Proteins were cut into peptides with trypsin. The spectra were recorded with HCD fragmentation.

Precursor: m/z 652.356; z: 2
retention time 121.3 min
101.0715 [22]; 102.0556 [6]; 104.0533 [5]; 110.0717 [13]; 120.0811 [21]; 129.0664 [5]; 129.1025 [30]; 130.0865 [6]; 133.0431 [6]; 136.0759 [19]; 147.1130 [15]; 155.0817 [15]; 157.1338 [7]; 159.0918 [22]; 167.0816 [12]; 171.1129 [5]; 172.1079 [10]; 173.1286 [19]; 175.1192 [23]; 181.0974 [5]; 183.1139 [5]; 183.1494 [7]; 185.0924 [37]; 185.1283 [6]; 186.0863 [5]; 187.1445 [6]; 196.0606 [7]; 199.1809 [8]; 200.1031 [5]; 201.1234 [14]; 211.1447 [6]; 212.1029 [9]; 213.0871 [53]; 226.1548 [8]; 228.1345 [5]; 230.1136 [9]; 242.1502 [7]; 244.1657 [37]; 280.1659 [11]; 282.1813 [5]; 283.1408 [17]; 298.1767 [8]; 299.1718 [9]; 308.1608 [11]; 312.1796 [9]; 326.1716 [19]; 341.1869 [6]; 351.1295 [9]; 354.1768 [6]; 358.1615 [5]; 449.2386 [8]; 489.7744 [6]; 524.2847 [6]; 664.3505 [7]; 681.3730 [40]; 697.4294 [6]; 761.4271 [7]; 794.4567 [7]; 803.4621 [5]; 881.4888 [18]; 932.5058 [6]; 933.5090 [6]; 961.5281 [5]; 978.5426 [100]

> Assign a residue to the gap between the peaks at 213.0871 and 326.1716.
The distance between the peaks is 113.0845, which fits the residue mass of leucine or isoleucine (L/I), 113.0841.

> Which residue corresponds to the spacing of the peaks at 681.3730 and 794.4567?
Spacing 113.0837 -> leucine or isoleucine (L/I), residue mass 113.0841.

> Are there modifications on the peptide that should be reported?
None.

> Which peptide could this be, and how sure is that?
{"DPLPSLPYFVR": "99%"}

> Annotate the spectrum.
978.54 (y8); 213.09 (b2); 681.37 (y5); 185.09 (a2); 175.12 (y1); 120.08 (imm. F); 326.17 (b3); 173.13 (SL-CO internal); 136.08 (imm. Y); 881.49 (y7); 201.12 (SL internal); 308.16 (b3-H2O); 298.18 (a3); 183.15 (PL-CO internal); 664.35 (y5-NH3); 794.46 (y6); 489.77 (y8 2+); 341.19 (y5 2+); 211.14 (PL internal); 183.11 (SL-H2O internal)

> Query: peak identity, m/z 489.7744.
Assignment for m/z 489.7744: y8 2+, i.e. the last 8 residues (PSLPYFVR), charge 2+.